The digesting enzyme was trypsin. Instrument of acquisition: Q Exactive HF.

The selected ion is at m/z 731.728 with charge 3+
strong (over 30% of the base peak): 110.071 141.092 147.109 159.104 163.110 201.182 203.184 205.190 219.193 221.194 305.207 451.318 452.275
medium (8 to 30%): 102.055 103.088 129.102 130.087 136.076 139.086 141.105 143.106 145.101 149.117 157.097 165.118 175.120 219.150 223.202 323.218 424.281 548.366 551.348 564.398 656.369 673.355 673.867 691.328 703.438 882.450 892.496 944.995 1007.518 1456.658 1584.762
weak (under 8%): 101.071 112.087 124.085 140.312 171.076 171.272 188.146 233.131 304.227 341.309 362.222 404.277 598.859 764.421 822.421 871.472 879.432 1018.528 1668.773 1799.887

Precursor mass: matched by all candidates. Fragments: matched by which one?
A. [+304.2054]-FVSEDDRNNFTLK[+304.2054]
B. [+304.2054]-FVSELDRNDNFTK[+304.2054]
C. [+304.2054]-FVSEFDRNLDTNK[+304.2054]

A
For the b and y ions, the match counts are 9 for A, 4 for B and 4 for C.

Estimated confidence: 99%
Matched peaks: 102.055 [imm E]; 112.087 [imm R-NH3]; 424.281 [a1]; 451.318 [y1]; 452.275 [b1]; 551.348 [b2]; 564.398 [y2]; 598.859 [y7^2]; 656.369 [y8^2]; 691.328 [b9^2]; 871.472 [y12^2]; 882.450 [b5]